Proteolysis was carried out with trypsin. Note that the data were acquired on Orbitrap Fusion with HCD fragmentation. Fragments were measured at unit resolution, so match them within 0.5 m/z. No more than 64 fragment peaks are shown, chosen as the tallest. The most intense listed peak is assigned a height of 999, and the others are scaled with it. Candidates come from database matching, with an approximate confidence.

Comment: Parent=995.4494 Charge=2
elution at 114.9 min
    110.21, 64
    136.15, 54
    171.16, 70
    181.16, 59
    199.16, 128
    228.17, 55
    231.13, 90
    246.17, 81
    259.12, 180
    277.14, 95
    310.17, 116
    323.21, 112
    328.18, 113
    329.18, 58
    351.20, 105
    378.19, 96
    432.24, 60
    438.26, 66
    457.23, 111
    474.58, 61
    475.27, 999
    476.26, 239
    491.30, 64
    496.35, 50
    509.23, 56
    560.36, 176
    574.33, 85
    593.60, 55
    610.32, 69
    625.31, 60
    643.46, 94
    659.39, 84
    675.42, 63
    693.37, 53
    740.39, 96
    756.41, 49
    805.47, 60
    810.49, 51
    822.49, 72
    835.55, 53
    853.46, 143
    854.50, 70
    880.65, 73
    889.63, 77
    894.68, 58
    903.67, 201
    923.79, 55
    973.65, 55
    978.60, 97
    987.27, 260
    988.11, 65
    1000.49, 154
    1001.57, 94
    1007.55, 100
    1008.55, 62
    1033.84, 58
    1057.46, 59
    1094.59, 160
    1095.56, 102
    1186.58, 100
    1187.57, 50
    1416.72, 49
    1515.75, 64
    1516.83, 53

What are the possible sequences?
LHNMEDLFGEVMVPTEE
Confidence: 99%

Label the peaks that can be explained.
277.14 -> y_2, 378.19 -> y_3, 475.27 -> y_4, 574.33 -> y_5, 496.35 -> b_4, 625.31 -> b_5, 740.39 -> b_6, 853.46 -> b_7, 1000.49 -> b_8, 1057.46 -> b_9, 1186.58 -> b_10, 643.46 -> b_11++, 1416.72 -> b_12, 1515.75 -> b_13, 259.12 -> y_2-H2O, 457.23 -> y_4-H2O, 835.55 -> b_7-H2O, 987.27 -> precursor-NH3++, 110.21 -> Imm-H, 476.26 -> y_4 isotope, 854.50 -> b_7 isotope, 1001.57 -> b_8 isotope, 1187.57 -> b_10 isotope, 1516.83 -> b_13 isotope

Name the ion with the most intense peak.
Ion y_4 is the peak at m/z 475.27: the last 4 residues (PTEE), charge 1+.

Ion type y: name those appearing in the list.
y2, y3, y4 and y5.

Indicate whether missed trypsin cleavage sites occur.
There are none.

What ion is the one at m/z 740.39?
The ion b_6 gives the peak at m/z 740.39; it corresponds to the first 6 residues (LHNMED), charge 1+.